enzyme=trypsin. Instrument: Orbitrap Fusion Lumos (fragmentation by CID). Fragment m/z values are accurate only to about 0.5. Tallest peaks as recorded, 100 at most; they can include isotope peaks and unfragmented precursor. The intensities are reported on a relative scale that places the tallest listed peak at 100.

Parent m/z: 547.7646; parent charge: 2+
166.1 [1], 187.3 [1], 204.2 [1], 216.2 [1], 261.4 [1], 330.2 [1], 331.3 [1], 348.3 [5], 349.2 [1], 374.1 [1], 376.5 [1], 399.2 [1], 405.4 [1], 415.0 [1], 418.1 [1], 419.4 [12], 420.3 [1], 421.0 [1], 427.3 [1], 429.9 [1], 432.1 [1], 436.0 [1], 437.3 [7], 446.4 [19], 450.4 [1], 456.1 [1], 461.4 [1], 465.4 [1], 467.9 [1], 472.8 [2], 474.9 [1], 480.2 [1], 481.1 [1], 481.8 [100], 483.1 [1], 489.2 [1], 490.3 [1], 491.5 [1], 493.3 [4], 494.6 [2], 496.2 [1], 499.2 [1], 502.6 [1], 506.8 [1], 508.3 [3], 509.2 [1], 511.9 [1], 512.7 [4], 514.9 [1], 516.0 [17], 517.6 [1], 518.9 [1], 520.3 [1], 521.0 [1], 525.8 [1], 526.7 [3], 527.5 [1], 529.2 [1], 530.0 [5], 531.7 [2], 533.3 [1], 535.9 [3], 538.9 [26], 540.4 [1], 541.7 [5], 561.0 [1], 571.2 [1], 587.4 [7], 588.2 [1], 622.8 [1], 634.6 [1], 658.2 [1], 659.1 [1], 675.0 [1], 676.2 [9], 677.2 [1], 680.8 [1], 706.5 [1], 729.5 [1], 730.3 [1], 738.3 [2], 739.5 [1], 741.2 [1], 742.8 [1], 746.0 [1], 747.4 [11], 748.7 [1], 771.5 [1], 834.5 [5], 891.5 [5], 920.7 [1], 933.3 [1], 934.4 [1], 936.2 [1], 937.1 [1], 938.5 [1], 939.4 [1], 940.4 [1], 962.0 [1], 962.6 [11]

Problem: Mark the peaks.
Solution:
348.3,y(4)
508.3,y(5)
676.2,y(7)
419.4,b(1)
587.4,b(3)
747.4,b(4)
834.5,b(5)
891.5,b(6)
962.6,b(7)
538.9,prec-H2O++
420.3,b(1) M+1
509.2,y(5) M+1
588.2,b(3) M+1
677.2,y(7) M+1

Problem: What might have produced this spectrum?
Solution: [TMTpro]-NPAC[Carbamidomethyl]SGAN
Confidence in the match: 99%
Could also be: none close

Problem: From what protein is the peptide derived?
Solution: Cation-independent mannose-6-phosphate receptor (IGF2R, P11717), residues 2185 to 2192.

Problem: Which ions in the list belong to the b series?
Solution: b1, b3, b4, b5, b6 and b7.

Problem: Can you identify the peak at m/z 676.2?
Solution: The ion y(7) accounts for m/z 676.2: the last 7 residues (PACSGAN), charge 1+.

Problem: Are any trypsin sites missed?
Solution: Count: 0.